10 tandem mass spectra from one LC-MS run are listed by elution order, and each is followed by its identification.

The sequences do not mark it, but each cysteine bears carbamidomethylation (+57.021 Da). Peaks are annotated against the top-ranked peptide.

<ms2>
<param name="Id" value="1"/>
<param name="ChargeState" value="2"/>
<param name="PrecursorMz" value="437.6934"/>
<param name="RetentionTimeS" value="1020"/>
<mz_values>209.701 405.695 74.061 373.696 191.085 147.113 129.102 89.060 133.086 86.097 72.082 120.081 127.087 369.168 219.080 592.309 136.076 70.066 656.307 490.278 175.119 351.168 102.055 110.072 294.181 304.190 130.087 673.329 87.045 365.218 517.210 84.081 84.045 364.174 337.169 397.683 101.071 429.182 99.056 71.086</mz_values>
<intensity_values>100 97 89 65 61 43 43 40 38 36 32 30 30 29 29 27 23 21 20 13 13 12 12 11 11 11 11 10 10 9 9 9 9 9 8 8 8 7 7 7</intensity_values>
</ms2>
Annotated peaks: 405.70 = precursor-CH4SO 2+, 191.09 = a2, 147.11 = y1, 129.10 = y1-H2O, 120.08 = Imm-F, 219.08 = b2, 592.31 = y6-CH4SO, 656.31 = y6, 294.18 = y2, 130.09 = y1-NH3, 365.22 = y3, 517.21 = b6-CH4SO, 84.08 = Imm-K-NH3, 364.17 = y7 2+, 429.18 = precursor-NH3 2+
Candidates:
* M(ox)AGSM(ox)AFK (firm)
Formula: C36H59N9O12S2 | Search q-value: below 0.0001

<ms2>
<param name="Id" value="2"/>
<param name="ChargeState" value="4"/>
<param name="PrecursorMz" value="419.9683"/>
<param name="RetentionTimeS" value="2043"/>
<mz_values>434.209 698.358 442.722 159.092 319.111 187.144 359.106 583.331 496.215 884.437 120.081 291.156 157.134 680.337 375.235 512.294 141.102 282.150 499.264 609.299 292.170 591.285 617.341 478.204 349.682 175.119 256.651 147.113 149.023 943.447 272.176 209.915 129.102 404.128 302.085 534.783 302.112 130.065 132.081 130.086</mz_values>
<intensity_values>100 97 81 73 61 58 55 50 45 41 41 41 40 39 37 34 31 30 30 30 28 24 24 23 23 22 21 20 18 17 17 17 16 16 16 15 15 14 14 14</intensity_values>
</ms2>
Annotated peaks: 434.21 = y7-NH3 2+, 698.36 = y6, 442.72 = y7 2+, 159.09 = Imm-W, 583.33 = y5, 496.22 = b5, 884.44 = y7, 680.34 = b7, 375.24 = y3, 512.29 = y4, 499.26 = y8 2+, 609.30 = b6, 292.17 = y5 2+, 591.29 = b6-H2O, 478.20 = b5-H2O, 349.68 = y6 2+, 175.12 = y1, 256.65 = y4 2+, 534.78 = y9 2+, 302.11 = internal WD
Candidates:
* AEHGTIALWDAHSIR (firm)
Formula: C74H113N23O22 | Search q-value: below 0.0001

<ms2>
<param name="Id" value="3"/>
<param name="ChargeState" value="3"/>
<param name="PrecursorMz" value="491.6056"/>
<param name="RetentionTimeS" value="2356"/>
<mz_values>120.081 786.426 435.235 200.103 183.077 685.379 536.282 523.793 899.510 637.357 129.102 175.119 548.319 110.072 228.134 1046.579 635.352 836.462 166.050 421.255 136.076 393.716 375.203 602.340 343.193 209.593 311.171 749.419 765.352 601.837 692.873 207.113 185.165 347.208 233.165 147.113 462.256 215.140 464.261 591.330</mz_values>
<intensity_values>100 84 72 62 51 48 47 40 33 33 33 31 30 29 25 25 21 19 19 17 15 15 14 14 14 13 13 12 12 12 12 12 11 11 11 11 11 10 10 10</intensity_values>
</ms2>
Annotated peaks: 120.08 = Imm-F, 786.43 = y6, 435.24 = y3, 200.10 = b2, 183.08 = b2-NH3, 685.38 = y5, 523.79 = y8 2+, 899.51 = y7, 637.36 = y11 2+, 175.12 = y1, 548.32 = y4, 110.07 = Imm-H, 228.13 = internal AGV, 1046.58 = y8, 136.08 = Imm-Y, 393.72 = y6 2+, 375.20 = internal AGVF, 602.34 = y10 2+ isotope, 343.19 = y5 2+, 601.84 = y10 2+, 692.87 = y12-NH3 2+, 215.14 = internal IT
Candidates:
* AQAGVFITHIPYR (firm)
Formula: C69H105N19O17 | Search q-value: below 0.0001
Probably mixed in: GHGLVADDAVDFVR (3+), giving 421.26 = y3, 464.26 = b5, 536.28 = y4, 635.35 = y5, 765.35 = b8

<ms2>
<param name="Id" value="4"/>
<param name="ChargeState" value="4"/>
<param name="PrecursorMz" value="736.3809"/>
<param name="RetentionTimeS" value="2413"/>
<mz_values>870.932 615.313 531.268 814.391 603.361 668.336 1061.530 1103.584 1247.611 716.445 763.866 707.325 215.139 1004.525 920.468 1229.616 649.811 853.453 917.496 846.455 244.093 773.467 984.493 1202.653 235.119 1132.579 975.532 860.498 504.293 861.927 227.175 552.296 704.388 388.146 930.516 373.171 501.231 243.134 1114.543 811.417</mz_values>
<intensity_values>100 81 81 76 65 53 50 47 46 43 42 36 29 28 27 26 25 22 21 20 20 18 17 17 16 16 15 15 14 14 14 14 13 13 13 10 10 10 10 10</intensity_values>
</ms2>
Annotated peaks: 870.93 = y16 2+, 814.39 = y15 2+, 603.36 = b6, 668.34 = y6, 1103.58 = b11, 716.45 = b7, 763.87 = y14 2+, 707.33 = y13 2+, 215.14 = internal LT, 920.47 = y17 2+, 649.81 = y12 2+, 853.45 = y8, 244.09 = internal DQ, 773.47 = b8, 984.49 = y9, 1202.65 = b12, 235.12 = b2, 975.53 = b10, 860.50 = b9, 504.29 = b5, 861.93 = y16-H2O 2+, 552.30 = b11 2+, 388.15 = internal GSDQ, 373.17 = internal IGSD
Candidates:
* HPGVLVIGSDQVLTLDGEQMGKPGTHEK (firm)
Formula: C127H208N36O42S | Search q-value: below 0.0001

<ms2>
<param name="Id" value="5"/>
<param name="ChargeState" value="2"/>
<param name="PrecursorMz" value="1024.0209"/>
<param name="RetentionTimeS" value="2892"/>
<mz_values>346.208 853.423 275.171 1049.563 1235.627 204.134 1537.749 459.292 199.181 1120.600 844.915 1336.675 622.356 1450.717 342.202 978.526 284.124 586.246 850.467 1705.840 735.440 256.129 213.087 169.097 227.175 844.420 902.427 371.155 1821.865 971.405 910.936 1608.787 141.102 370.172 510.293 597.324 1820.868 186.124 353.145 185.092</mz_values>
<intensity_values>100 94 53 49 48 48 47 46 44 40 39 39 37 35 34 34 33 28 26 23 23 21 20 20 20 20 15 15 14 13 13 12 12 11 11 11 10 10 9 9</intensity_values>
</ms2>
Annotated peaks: 346.21 = y4, 853.42 = y17 2+, 275.17 = y3, 1049.56 = y10, 1235.63 = y12, 204.13 = y2, 1537.75 = y15, 459.29 = y5, 199.18 = a2, 1120.60 = y11, 844.92 = y17-NH3 2+, 1336.68 = y13, 622.36 = y6, 1450.72 = y14, 342.20 = b3, 978.53 = y9, 284.12 = internal DPA, 586.25 = internal PASNTD, 850.47 = y8, 1705.84 = y17, 735.44 = y7, 256.13 = internal PAS, 213.09 = internal DP, 169.10 = internal PA, 227.18 = b2, 844.42 = y17-H2O 2+, 902.43 = y18-NH3 2+, 371.16 = internal DPAS, 1821.87 = y18 isotope, 910.94 = y18 2+, 1608.79 = y16, 141.10 = internal PA-CO, 370.17 = internal PASN, 510.29 = b5, 597.32 = b6, 1820.87 = y18, 186.12 = y2-H2O, 185.09 = internal DP-CO
Candidates:
* LIDPASNTDAAQDLYIAAGK (firm)
Formula: C89H143N23O32 | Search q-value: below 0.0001

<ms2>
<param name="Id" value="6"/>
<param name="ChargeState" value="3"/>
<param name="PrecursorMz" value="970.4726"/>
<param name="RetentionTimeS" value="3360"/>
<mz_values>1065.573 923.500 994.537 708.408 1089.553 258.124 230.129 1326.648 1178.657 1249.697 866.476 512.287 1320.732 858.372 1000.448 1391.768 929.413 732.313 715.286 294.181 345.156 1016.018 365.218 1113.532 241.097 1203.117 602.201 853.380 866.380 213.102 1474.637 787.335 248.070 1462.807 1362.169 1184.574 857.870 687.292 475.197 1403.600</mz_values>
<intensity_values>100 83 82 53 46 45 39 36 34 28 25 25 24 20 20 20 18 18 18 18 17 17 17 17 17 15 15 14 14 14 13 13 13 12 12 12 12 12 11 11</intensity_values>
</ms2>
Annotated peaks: 1065.57 = y11, 923.50 = y9, 994.54 = y10, 708.41 = y6, 1089.55 = y22 2+, 258.12 = b2, 230.13 = a2, 1326.65 = y26 2+, 1178.66 = y12, 1249.70 = y13, 866.48 = y8, 512.29 = y4, 1320.73 = y14, 858.37 = b16-NH3 2+ isotope, 1391.77 = y15, 732.31 = b6, 715.29 = b6-NH3, 294.18 = y2, 345.16 = b3, 1016.02 = y21 2+, 365.22 = y3, 1203.12 = y24 2+, 602.20 = b5-NH3, 866.38 = b16 2+, 248.07 = internal SC, 1462.81 = y16, 1362.17 = y27 2+, 857.87 = b16-NH3 2+, 475.20 = internal SCNI
Candidates:
* WASCNIFSTQDHAAAAIAAGGTPVFAFK (firm)
Formula: C132H193N35O38S | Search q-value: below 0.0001

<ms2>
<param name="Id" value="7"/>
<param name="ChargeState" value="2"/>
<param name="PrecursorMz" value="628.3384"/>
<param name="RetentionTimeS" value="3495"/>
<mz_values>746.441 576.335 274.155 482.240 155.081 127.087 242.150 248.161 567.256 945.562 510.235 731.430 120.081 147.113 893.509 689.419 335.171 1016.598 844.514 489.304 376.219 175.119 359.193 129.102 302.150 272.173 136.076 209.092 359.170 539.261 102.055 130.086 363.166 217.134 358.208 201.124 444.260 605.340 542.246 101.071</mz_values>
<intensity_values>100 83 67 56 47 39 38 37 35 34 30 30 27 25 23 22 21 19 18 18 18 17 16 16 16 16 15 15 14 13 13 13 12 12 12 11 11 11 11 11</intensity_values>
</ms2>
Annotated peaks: 746.44 = y7, 576.34 = y5, 482.24 = a5, 155.08 = internal PG, 127.09 = internal PG-CO, 242.15 = internal LQ, 248.16 = y2, 567.26 = b6, 510.24 = b5, 120.08 = Imm-F, 147.11 = y1, 893.51 = y8, 689.42 = y6, 335.17 = a4, 489.30 = y4, 376.22 = y3, 359.19 = y3-NH3, 129.10 = y1-H2O, 302.15 = internal GPF, 209.09 = b2, 359.17 = internal GPFG, 539.26 = a6, 130.09 = y1-NH3, 363.17 = b4, 358.21 = y3-H2O, 201.12 = internal IS, 101.07 = Imm-Q
Candidates:
* (pyro)-QPGPFGISLQTK (firm)
Formula: C58H90N14O17 | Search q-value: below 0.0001

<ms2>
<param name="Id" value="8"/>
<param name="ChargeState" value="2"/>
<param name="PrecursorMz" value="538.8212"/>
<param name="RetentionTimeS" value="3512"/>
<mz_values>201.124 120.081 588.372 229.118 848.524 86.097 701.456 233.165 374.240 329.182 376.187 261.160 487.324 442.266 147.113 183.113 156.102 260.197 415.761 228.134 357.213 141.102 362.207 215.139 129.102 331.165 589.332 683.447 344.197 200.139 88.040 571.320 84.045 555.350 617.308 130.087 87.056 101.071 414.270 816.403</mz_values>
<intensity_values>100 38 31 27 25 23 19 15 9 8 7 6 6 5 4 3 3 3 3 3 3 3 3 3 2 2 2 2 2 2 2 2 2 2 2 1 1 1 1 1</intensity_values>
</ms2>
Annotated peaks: 201.12 = a2, 120.08 = Imm-F, 588.37 = y5, 229.12 = b2, 848.52 = y7, 86.10 = Imm-L/I, 701.46 = y6, 233.17 = internal IF-CO, 374.24 = y3, 329.18 = internal TLN, 376.19 = b3, 261.16 = internal IF, 487.32 = y4, 442.27 = internal LTLN, 147.11 = y1, 260.20 = y2, 415.76 = y7-H2O 2+, 228.13 = internal LN, 357.21 = y3-NH3, 362.21 = internal FLT, 215.14 = internal LT, 129.10 = y1-H2O, 683.45 = y6-H2O, 344.20 = internal FLT-H2O, 200.14 = internal LN-CO, 88.04 = a1, 130.09 = y1-NH3, 87.06 = Imm-N
Candidates:
* DIFLTLNIK (firm)
Formula: C51H85N11O14 | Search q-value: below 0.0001

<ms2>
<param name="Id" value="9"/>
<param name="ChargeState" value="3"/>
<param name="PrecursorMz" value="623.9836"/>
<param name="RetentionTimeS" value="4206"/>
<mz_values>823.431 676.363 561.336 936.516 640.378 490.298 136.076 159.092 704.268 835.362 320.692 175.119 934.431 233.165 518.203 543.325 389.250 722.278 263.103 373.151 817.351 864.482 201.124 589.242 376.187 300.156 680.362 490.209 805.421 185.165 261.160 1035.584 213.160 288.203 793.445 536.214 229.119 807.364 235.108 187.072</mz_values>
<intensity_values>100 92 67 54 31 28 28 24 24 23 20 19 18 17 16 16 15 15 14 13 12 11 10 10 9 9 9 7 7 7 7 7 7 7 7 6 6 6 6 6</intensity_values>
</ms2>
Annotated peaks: 823.43 = y7, 676.36 = y6, 561.34 = y5, 936.52 = y8, 490.30 = y4, 136.08 = Imm-Y, 159.09 = Imm-W, 704.27 = b6-H2O, 835.36 = b7, 175.12 = y1, 934.43 = b8, 233.17 = internal LF-CO, 518.20 = b4-H2O, 543.33 = y5-H2O, 389.25 = y3, 722.28 = b6, 263.10 = internal FD, 373.15 = internal WAD, 817.35 = b7-H2O, 201.12 = internal DL-CO, 589.24 = b5-H2O, 376.19 = internal LFD, 300.16 = internal ADL, 805.42 = y7-H2O, 185.17 = internal LV-CO, 261.16 = internal LF, 1035.58 = y9, 213.16 = internal LV, 288.20 = y2, 536.21 = b4, 229.12 = internal DL, 807.36 = a7, 235.11 = internal FD-CO, 187.07 = b2
Candidates:
* EGYWADLVLFDATTIR (firm)
Formula: C87H128N20O26 | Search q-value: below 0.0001

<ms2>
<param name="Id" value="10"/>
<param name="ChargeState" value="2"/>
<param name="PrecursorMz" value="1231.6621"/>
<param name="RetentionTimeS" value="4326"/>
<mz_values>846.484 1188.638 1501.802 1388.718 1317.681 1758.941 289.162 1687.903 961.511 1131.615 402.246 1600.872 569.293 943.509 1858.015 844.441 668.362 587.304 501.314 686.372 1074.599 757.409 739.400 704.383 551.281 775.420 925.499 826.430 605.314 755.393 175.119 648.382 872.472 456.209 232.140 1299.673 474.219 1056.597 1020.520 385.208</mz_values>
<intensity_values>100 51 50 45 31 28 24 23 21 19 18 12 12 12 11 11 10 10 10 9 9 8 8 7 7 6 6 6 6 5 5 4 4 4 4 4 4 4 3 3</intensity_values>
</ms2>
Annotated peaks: 846.48 = y8, 1188.64 = y12, 1501.80 = b16, 1388.72 = b15, 1317.68 = y13, 1758.94 = y18, 289.16 = y3, 1687.90 = y17, 1131.62 = y11, 402.25 = y4, 1600.87 = y16, 943.51 = b10-H2O, 1858.02 = y19, 587.30 = b6-H2O, 501.31 = y5, 686.37 = b7-H2O, 1074.60 = b11, 757.41 = b8-H2O, 704.38 = b7, 775.42 = b8, 605.31 = b6, 175.12 = y1, 648.38 = y6, 232.14 = y2, 1299.67 = y13-H2O, 474.22 = b5-H2O, 1056.60 = b11-H2O
Candidates:
* TTTTSLVASVLAEGGLDPTFVIGGR (firm)
Formula: C108H180N28O37 | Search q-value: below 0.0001

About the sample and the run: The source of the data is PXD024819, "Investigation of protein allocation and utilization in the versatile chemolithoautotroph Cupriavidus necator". Material from Cupriavidus necator H16 was analysed. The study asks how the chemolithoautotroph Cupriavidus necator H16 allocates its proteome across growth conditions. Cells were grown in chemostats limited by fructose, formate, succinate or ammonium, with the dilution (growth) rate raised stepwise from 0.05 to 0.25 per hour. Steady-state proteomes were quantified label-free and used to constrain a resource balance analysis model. The sample: strain: H16 (DSM 428); genome: GCA_000009285.2; material: whole cells; setting: chemostat steady state; medium: minimal medium, ammonium limitation (fructose carbon source); dilution rate: 0.20 per hour. Digest: trypsin. Spectra were acquired by HCD fragmentation; the instrument was Q Exactive HF.